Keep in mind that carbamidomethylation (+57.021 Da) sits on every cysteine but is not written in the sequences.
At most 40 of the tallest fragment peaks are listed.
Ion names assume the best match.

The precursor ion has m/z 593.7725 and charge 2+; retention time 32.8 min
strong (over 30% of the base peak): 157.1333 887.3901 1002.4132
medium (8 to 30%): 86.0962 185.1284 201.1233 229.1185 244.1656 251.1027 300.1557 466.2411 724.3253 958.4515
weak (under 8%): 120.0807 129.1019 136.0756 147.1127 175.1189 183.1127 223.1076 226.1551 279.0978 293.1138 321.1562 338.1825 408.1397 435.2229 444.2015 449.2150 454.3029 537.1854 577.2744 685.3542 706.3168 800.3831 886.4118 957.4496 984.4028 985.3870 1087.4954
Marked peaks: immonium L/I (86.0962), immonium Y (136.0756), a(2) (157.1333), y(1) (175.1189), b(2) (185.1284), internal-ID-CO (201.1233), internal-ID (229.1185), internal-DY-CO (251.1027), internal-DY (279.0978), internal-YE (293.1138), b(3) (300.1557), y(2)-NH3 (321.1562), y(2) (338.1825), internal-DYE (408.1397), y(6)²⁺ (444.2015), y(3)-NH3 (449.2150), y(3) (466.2411), internal-DYEE (537.1854), y(4)-H2O (577.2744), y(5)-H2O (706.3168), y(5) (724.3253), y(6) (887.3901), y(7)-H2O (984.4028), y(7)-NH3 (985.3870), y(7) (1002.4132)
Likeliest peptide: AIDYEEQYR
Probability correct: 0.99
Calculated monoisotopic mass: 1185.5302 Da
Precursor mass error: +0.2 ppm
Cleavages seen: 6 of 8
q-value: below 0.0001
From protein: Mitochondrial 3'-tRNA processing endonuclease Trz2 (KIW84_020900, A0A9D4YBZ9)
Location: 63-71
Species: Pisum sativum

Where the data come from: Source organism: Lathyrus oleraceus. Sample details: material: chloroplast membrane fraction; extract: sucrose gradient membrane fraction, in-gel tryptic digest. Cleaved with trypsin. For these measurements the instrument was Orbitrap Eclipse.